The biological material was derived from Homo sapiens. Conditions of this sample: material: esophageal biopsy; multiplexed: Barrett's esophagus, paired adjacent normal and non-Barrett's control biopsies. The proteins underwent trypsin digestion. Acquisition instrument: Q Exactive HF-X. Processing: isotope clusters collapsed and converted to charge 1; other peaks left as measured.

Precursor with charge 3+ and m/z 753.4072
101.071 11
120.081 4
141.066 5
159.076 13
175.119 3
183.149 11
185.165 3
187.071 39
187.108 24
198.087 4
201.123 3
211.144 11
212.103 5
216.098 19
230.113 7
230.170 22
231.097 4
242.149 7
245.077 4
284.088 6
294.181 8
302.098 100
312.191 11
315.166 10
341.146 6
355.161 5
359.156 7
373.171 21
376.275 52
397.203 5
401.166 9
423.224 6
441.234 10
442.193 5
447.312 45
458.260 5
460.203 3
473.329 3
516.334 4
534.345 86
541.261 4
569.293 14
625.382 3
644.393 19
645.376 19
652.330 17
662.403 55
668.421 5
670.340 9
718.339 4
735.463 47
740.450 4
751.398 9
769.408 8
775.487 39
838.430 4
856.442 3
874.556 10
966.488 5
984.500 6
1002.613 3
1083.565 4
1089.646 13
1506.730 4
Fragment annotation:
ion	m/z
immonium Q	101.071
a2	159.076
int(PL-CO)	183.149
b2	187.071
int(VS)	187.108
int(SQ-H2O)	198.087
int(TV)	201.123
int(PL)	211.144
int(QT-H2O)	212.103
int(SQ)	216.098
int(QT)	230.113
tag ion	230.170
int(TE)	231.097
int(LQ)	242.149
int(ED)	245.077
b3-H2O	284.088
int(PLT-H2O)	294.181
b3	302.098
int(PLT)	312.191
int(VSQ)	315.166
int(TEQ-H2O)	341.146
int(TEQ)	359.156
a4	373.171
y1	376.275
b4	401.166
int(PLTE)	441.234
y2	447.312
int(TEQT)	460.203
y3-H2O	516.334
y3	534.345
int(PLTEQ)	569.293
y4-H2O	644.393
y4	662.403
int(PLTEQT)	670.340
y5	775.487
y6	874.556
y7	1002.613
y8	1089.646
Ranking:
- GEDVPLTEQTVSQVLQSAK[+229.1629]: 0.98
Chemical formula: C94[13C]4H165N24[15N]O35 | Theoretical neutral mass: 2257.2004 Da | Explained intensity: 79% | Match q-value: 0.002 | Protein's organism: Homo sapiens | Precursor neutral mass: 2257.200 Da | Order not shown by the fragments: G1-E2, P5-V11